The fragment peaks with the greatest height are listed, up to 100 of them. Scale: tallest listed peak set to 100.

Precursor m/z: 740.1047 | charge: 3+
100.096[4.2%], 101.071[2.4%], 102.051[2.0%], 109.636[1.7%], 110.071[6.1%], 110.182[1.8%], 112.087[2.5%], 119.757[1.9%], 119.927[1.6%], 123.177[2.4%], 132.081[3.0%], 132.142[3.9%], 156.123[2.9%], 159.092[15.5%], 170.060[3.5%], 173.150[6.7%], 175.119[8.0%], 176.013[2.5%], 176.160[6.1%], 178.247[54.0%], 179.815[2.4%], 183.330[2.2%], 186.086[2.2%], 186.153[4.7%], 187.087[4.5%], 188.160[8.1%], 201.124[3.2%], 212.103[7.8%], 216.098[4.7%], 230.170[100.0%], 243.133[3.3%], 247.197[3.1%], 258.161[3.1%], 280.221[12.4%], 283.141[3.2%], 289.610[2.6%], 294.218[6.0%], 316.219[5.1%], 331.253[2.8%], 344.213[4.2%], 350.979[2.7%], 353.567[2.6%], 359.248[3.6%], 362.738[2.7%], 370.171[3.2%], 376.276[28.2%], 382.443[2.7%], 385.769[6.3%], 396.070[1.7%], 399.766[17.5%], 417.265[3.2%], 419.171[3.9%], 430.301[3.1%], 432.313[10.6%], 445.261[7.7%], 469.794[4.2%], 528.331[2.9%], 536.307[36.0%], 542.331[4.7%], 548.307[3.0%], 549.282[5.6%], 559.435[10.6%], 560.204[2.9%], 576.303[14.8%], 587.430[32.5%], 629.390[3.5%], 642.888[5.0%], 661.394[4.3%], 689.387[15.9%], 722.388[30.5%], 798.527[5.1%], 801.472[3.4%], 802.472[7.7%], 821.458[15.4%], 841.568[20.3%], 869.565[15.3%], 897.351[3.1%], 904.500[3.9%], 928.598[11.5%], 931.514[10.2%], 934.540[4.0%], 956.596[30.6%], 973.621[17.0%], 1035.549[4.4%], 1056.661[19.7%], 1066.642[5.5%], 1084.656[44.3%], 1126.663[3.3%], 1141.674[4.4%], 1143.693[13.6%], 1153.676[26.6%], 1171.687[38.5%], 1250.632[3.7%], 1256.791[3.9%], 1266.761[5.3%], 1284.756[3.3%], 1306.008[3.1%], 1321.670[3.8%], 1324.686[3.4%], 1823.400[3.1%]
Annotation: 101.071: Imm-Q; 159.092: Imm-W; 186.086: int. NA; 201.124: int. SL; 212.103: int. PN; 216.098: int. SQ; 230.170: whole tag; 283.141: int. PNA; 294.218: b1++; 359.248: y1-NH3+; 370.171: int. PNAS; 376.276: y1+; 399.766: b3++; 469.794: b5-H2O++; 536.307: y2+; 559.435: a1+; 587.430: b1+; 642.888: b8++; 722.388: y3+; 798.527: b3+; 821.458: y4+; 841.568: a4+; 869.565: b4+; 928.598: a5+; 934.540: y5+; 956.596: b5+; 1056.661: a6+; 1066.642: b6-H2O+; 1084.656: b6+; 1143.693: a7+; 1153.676: b7-H2O+; 1171.687: b7+; 1266.761: b8-H2O+
Best hit: [+229.1629]-K[+229.1629]PNASQSLLVWC[+57.0215]K[+229.1629]
Probability correct: 0.99
Modifications: a TMT 6/10/11-plex tag on the N-terminus, a TMT 6/10/11-plex tag on K1, carbamidomethylation on C12 and a TMT 6/10/11-plex tag on K13
Cleavages seen: 11 of 12
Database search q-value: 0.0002
Protein match: EH domain-binding protein 1 (EHBP1, Q8NDI1)
Species: Homo sapiens

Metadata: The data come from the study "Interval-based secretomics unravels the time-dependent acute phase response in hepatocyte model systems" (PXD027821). Sample source (organism): Homo sapiens. The sample: material: secretome (cell culture supernatant). The digesting enzyme was trypsin. Instrument | Q Exactive.